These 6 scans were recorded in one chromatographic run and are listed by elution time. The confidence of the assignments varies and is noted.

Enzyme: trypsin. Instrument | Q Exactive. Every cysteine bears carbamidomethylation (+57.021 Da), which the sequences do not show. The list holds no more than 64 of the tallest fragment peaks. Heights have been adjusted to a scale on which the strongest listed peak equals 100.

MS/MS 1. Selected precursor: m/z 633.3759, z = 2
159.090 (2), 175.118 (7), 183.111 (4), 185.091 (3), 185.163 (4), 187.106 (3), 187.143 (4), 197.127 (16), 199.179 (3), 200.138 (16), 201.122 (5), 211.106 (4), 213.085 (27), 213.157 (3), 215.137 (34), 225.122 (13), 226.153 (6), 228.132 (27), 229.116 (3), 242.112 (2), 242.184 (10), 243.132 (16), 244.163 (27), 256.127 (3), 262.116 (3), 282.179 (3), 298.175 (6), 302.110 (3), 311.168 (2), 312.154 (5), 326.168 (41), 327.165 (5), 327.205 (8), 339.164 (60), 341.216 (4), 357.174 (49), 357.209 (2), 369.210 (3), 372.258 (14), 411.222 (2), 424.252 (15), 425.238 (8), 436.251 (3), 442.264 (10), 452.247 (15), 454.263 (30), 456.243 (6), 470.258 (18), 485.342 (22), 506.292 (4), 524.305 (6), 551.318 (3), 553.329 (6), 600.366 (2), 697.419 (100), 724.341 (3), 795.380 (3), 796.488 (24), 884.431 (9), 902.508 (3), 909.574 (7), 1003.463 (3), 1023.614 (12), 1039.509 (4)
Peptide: IDQIVKHWVK, 30%
Fragment ions: {"229.116": "b2", "357.174": "b3", "470.258": "b4", "697.419": "b6", "211.106": "b2-H2O", "339.164": "b3-H2O", "452.247": "b4-H2O", "551.318": "b5-H2O", "201.122": "a2", "442.264": "a4", "341.216": "int. QIV", "456.243": "int. DQIV", "159.090": "imm. W"}

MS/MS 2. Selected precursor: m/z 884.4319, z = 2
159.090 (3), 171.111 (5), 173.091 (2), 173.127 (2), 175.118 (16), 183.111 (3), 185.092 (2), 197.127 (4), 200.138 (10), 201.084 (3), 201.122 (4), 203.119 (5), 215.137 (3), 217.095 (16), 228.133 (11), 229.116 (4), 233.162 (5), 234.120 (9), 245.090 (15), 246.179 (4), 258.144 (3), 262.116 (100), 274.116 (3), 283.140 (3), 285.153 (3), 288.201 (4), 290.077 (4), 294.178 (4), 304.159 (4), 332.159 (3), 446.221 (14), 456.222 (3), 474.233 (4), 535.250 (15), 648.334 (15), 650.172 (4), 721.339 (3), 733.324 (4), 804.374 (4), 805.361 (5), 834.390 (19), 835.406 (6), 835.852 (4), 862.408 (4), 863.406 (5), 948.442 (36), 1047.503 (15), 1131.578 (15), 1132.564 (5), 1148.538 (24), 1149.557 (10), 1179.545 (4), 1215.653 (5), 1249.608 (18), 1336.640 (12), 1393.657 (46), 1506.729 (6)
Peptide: no reliable match

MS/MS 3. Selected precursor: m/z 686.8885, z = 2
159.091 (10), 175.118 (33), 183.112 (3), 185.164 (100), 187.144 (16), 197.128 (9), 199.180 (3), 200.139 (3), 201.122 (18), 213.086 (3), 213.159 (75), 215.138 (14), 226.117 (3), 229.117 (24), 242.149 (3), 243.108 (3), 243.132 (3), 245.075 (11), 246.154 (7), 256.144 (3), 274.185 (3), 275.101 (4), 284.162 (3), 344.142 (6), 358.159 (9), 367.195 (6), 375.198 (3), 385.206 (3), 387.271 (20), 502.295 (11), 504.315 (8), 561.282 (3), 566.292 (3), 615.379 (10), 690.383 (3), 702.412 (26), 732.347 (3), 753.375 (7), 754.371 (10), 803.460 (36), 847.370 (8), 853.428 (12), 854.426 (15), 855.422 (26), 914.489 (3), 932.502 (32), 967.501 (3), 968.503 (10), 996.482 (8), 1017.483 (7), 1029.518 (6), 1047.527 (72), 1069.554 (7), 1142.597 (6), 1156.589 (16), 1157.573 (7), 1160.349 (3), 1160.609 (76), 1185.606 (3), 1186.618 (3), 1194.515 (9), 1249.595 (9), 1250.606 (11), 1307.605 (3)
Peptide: LVIDETSLDLVR, 99%
PTMs: none
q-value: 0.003
Fragment ions: {"175.118": "y1", "274.185": "y2", "387.271": "y3", "502.295": "y4", "615.379": "y5", "702.412": "y6", "803.460": "y7", "932.502": "y8", "1047.527": "y9", "1160.609": "y10", "213.159": "b2", "914.489": "y8-H2O", "1029.518": "y9-H2O", "1142.597": "y10-H2O", "185.164": "a2", "183.112": "int. SL-H2O", "201.122": "int. SL", "229.117": "int. ID", "245.075": "int. DE", "358.159": "int. IDE"}

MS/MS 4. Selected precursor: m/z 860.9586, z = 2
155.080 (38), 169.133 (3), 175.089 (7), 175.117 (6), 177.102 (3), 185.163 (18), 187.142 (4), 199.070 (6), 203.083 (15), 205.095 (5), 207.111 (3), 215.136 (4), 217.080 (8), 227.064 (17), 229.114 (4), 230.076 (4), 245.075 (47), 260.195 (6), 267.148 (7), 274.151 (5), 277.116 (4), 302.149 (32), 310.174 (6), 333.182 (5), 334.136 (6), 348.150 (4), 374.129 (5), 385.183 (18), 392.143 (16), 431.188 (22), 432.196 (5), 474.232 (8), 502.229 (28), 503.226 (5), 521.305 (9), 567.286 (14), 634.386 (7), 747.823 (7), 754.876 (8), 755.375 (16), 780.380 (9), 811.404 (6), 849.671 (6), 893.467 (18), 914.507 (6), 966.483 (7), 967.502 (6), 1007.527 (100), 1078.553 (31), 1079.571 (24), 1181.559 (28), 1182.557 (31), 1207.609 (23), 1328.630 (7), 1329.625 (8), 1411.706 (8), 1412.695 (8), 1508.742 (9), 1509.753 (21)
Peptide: LVPGFEAPVMLAYSAR, 99%
PTMs: none
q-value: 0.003
Fragment ions: {"175.117": "y1", "333.182": "y3", "567.286": "y5", "811.404": "y7", "1007.527": "y9", "1078.553": "y10", "1207.609": "y11", "1411.706": "y13", "1508.742": "y14", "754.876": "y14^2+", "185.163": "a2", "302.149": "int. PGF", "334.136": "int. GFE", "348.150": "int. FEA", "431.188": "int. PGFE", "502.229": "int. PGFEA"}

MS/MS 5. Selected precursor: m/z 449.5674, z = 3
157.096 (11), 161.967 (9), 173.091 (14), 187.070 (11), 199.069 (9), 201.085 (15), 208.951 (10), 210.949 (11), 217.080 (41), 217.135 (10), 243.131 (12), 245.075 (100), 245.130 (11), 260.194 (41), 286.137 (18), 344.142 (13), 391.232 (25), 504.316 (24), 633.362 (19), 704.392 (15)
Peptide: DEVGEIAEIMLK, 99%
PTMs: none
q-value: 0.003
Fragment ions: {"260.194": "y2", "391.232": "y3", "504.316": "y4", "633.362": "y5", "704.392": "y6", "245.075": "b2", "344.142": "b3", "217.080": "a2", "157.096": "int. VG", "173.091": "int. AE-CO", "187.070": "int. GE", "201.085": "int. AE", "217.135": "int. IM-CO", "243.131": "int. EI", "245.130": "int. IM", "286.137": "int. EVG"}

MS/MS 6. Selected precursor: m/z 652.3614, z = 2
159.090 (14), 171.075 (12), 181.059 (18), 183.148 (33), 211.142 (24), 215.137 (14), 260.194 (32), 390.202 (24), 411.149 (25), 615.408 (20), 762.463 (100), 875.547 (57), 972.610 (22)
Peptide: ESDPLFELILK, 95%
PTMs: none
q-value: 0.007
Fragment ions: {"260.194": "y2", "615.408": "y5", "762.463": "y6", "875.547": "y7", "972.610": "y8", "411.149": "b4-H2O", "183.148": "int. PL-CO", "211.142": "int. PL", "390.202": "int. LFE"}